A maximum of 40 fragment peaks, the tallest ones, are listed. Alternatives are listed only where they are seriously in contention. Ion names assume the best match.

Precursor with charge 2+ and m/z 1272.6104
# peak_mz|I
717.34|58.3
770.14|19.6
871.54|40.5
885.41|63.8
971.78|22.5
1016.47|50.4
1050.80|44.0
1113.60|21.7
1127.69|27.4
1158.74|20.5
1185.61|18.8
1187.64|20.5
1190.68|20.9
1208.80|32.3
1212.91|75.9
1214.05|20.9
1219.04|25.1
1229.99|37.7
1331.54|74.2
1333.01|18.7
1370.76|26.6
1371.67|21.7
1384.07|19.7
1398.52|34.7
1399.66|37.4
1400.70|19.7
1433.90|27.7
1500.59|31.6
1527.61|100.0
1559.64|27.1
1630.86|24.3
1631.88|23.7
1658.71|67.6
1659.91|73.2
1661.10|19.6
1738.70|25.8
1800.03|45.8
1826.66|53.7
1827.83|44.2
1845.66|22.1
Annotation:
y6	717.34
y8	885.41
y9	1016.47
y19(2+)	1050.80
y21-H2O(2+)	1127.69
a12	1185.61
y12	1331.54
b14	1399.66
b14 iso1	1400.70
b17-H2O	1738.70
Matches:
  [Carbamyl]-ATGGDRAAEELVSVEMPAPEGWTK (prob. 30%)
Measured neutral mass: 2543.206 Da

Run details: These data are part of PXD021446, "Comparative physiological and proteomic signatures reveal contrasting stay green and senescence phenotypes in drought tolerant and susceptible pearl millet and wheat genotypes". Species listed for the study: Triticum aestivum and [Pennisetum] glaucum subsp. monodii. Sample details: extract: total protein, SDS-PAGE pre-fractionated, in-gel tryptic digest. Digestion was done with trypsin. Fragment spectra were generated by CID and measured on LTQ Orbitrap Elite. Fragment tolerance: 0.5 m/z.